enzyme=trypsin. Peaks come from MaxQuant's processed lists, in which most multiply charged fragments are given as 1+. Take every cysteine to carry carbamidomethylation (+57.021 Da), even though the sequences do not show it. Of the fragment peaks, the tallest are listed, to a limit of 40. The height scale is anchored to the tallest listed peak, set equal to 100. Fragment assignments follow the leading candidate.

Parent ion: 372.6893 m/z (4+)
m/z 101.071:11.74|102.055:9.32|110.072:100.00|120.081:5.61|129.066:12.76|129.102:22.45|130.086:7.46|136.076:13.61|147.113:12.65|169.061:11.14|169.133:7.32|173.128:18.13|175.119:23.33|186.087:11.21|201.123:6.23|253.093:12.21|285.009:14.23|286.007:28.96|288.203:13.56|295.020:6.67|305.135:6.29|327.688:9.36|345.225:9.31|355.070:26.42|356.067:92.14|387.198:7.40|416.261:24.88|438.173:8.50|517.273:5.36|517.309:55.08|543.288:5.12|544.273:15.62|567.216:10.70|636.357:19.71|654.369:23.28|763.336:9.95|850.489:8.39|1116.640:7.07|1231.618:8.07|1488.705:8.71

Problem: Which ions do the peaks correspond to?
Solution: Imm-H at 110.07, y5 at 517.31, y4 at 416.26, y1 at 175.12, y6 at 654.37, y6-H2O at 636.36, b2 at 129.07, internal HD at 253.09, a2 at 101.07, internal GQ at 186.09, y6^2 at 327.69, Imm-E at 102.06, y3 at 345.23, internal GQHD at 438.17, y8 at 850.49, y11 at 1231.62

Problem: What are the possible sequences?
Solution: AGQHDEPVHTAAVR - very strong